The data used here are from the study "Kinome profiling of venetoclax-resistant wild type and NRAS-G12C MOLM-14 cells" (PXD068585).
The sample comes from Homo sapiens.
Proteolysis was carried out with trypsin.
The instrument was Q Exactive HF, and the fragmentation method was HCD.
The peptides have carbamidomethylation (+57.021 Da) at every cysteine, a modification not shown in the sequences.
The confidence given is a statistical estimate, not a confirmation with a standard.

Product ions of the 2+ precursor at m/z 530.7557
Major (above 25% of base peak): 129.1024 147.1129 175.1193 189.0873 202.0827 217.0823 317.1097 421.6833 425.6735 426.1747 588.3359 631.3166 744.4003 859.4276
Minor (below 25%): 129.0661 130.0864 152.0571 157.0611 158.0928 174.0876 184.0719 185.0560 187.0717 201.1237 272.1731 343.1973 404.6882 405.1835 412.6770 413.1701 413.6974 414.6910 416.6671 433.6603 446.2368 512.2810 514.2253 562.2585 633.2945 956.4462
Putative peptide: NSDIGQAAER (0.99)
Formula: C41H69N15O18
Theoretical neutral mass: 1059.4945 Da
Share of listed intensity explained: 41%
Source protein: Mediator of RNA polymerase II transcription subunit 13-like (MED13L, Q71F56)
Protein positions: 1190-1199
Species: Homo sapiens
Order not fixed by the main ion series: N1-S2, G5-Q6, A7-E9
Ions assigned:
- 175.1193: y1
- 446.2368: y4
- 631.3166: y6
- 744.4003: y7
- 859.4276: y8
- 202.0827: b2
- 317.1097: b3
- 158.0928: y1-NH3
- 184.0719: b2-H2O
- 185.0560: b2-NH3
- 413.1701: b4-NH3
- 174.0876: a2